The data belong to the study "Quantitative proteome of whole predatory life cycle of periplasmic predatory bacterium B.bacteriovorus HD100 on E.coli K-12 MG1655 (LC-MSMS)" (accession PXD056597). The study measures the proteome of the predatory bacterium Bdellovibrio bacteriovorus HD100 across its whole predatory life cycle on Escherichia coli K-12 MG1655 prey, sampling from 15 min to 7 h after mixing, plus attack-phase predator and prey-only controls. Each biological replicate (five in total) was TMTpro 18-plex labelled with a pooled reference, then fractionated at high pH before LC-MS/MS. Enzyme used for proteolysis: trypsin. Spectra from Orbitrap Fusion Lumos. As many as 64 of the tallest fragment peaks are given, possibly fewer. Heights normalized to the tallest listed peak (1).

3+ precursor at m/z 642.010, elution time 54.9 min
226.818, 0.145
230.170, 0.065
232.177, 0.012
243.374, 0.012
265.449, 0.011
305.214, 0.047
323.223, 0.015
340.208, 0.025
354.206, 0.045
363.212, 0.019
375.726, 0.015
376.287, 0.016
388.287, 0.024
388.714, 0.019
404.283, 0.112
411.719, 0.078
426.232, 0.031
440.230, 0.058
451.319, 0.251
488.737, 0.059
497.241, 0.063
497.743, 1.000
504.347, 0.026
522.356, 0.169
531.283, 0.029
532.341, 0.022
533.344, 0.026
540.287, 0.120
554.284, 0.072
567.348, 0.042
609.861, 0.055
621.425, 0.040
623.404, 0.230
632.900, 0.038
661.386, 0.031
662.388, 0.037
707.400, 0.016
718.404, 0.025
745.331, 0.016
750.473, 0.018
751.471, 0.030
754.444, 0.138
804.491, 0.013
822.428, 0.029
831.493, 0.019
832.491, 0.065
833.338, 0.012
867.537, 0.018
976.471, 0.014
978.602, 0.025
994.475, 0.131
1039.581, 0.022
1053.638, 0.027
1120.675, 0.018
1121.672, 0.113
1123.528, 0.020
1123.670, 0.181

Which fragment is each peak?
y1 (451.319); y2 (522.356); y3 (623.404); y4 (754.444); y5 (867.537); y7 (1039.581); b1 (404.283); b2 (567.348); y2-H2O (504.347); b4-CH4SO (707.400); a1 (376.287); cleaved tag (305.214)

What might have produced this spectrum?
[+304.2071]-VYM[+15.9949]GNGDIMTAK[+304.2071] (near certain)

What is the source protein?
Uncharacterized protein (Bd2212, Q6ML11), residues 311 to 322.

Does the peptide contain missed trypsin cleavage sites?
Missed cleavages: none.